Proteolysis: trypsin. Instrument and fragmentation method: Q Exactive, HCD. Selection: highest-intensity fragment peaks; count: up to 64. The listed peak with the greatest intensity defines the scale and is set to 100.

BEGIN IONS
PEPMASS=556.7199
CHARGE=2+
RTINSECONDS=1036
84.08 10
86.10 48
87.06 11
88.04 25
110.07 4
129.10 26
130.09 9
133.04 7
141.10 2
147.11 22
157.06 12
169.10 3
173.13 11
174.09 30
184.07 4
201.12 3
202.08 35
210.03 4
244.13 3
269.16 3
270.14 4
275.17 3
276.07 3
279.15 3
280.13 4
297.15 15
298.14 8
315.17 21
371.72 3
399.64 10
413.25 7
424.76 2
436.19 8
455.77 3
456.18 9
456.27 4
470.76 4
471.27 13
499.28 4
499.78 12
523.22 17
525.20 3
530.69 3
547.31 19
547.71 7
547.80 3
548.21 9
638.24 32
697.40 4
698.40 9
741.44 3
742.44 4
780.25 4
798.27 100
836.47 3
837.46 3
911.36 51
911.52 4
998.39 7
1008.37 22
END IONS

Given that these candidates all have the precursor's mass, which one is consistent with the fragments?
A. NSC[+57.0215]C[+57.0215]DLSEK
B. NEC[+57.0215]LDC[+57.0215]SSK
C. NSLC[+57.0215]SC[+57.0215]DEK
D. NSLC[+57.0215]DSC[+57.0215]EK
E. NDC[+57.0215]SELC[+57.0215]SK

Candidate D. Matched b and y ion counts: 5 for A, 2 for B, 9 for C, 11 for D and 2 for E.

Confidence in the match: firm
Ions assigned:
- 84.08: imm(K-NH3)
- 86.10: imm(L/I)
- 87.06: a1
- 88.04: imm(D)
- 129.10: y1-H2O
- 130.09: y1-NH3
- 133.04: imm(C(cam))
- 147.11: y1
- 173.13: int SL-CO
- 174.09: a2
- 184.07: b2-H2O
- 201.12: int SL
- 202.08: b2
- 276.07: int C[+57.0215]D
- 297.15: b3-H2O
- 298.14: b3-NH3
- 315.17: b3
- 399.64: y6(2+)
- 436.19: y3
- 456.18: y7(2+)
- 523.22: y4
- 547.71: prec-H2O(2+)
- 548.21: prec-NH3(2+)
- 638.24: y5
- 798.27: y6
- 911.36: y7
- 998.39: y8